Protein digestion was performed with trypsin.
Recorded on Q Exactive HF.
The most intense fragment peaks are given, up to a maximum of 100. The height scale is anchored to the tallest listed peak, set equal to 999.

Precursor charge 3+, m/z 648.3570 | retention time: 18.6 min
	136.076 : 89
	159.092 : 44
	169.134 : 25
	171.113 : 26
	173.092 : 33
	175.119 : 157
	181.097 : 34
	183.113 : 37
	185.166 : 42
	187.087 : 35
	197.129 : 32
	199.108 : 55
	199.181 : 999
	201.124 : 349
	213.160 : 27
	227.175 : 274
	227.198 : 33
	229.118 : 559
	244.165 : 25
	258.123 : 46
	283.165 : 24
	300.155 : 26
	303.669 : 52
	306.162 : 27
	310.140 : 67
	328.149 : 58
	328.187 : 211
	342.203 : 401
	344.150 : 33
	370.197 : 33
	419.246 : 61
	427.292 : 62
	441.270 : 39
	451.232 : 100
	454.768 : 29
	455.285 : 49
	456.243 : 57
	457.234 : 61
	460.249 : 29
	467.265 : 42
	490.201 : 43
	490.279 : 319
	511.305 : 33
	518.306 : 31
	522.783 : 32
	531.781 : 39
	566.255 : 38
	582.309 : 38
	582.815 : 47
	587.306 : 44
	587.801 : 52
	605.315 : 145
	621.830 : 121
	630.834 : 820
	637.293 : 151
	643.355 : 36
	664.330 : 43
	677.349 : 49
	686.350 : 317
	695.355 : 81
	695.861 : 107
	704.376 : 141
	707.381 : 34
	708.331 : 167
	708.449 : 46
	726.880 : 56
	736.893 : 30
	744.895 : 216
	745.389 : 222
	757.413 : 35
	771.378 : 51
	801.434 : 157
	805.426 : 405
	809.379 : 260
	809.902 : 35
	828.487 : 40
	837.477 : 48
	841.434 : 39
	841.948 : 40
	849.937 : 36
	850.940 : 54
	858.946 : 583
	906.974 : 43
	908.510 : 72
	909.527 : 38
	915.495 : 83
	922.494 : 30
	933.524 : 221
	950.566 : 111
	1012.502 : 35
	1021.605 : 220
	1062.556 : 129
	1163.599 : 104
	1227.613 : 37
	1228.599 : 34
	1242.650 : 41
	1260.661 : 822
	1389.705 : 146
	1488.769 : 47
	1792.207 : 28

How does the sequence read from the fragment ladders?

Taking the precursor at m/z 648.3570 with its charge of 3+, we get a neutral mass of 1942.049 Da.

y ladder as read from the C-terminus, with water plus a proton (19.018) as the base:
y1 175.119: +156.101 = R
y2 306.162: +131.043 = M
y3 419.246: +113.084 = L/I
y4 490.279: +71.033 = A
y5 605.315: +115.036 = D
y6 704.376: +99.061 = V
y7 805.426: +101.050 = T
y8 933.524: +128.098 = K
y9 1062.556: +129.032 = E
y10 1163.599: +101.043 = T
y11 1260.661: +97.062 = P
y12 1389.705: +129.044 = E
y13 1488.769: +99.064 = V
Interval from the last y ion to the full peptide (MH+): 454.29 = a gap, left open

For the b series, read from the N-terminus and start from a proton (1.007):
b2 227.175: +226.168 = maybe L/I + L/I
b3 342.203: +115.028 = D
b4 455.285: +113.082 = L/I

So far the sequence reads (226.168 Da)DLVEPTEKTVDALMR, with masses in place of the unread parts. Any L could be I.

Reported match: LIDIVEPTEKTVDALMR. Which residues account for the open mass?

LI weighs 226.168, for the gap of 226.168.
The whole peptide comes to 1942.045 Da, against 1942.049 measured.

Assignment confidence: 0.99
Identified fragments: 199.181 (a2), 1260.661 (y11), 630.834 (y11 2+), 858.946 (y15 2+), 229.118 (internal-ID), 805.426 (y7), 342.203 (b3), 201.124 (internal-TV), 490.279 (y4), 686.350 (y12-H2O 2+), 227.175 (b2), 933.524 (y8), 744.895 (y13 2+), 328.187 (internal-DIV), 801.434 (y14 2+), 175.119 (y1), 1389.705 (y12), 605.315 (y5), 704.376 (y6), 1062.556 (y9), 621.830 (y11-H2O 2+), 695.861 (y12 2+ isotope), 1163.599 (y10), 915.495 (y16 2+), 695.355 (y12 2+), 310.140 (internal-EPT-H2O), 427.292 (a4), 419.246 (y3), 328.149 (internal-EPT), 456.243 (internal-PTEK), 199.108 (internal-PT), 455.285 (b4), 582.815 (y10 2+ isotope), 1488.769 (y13), 587.306 (y5-H2O), 906.974 (y16-NH3 2+), 185.166 (internal-IV-CO), 467.265 (y8 2+), 1242.650 (y11-H2O), 531.781 (y9 2+), 441.270 (internal-IDIV), 582.309 (y10 2+), 183.113 (internal-TV-H2O), 849.937 (y15-H2O 2+), 181.097 (internal-PT-H2O), 522.783 (y9-H2O 2+), 306.162 (y2), 213.160 (internal-IV), 171.113 (internal-PT-CO), 300.155 (internal-DAL)
Further peaks fit a co-eluting peptide: LPIRVELEALTAADFER (3+, m/z 648.36): 451.232 (y3), 566.255 (y4), 637.293 (y5), 708.331 (y6), 809.379 (y7), 950.566 (b8), 1021.605 (b9)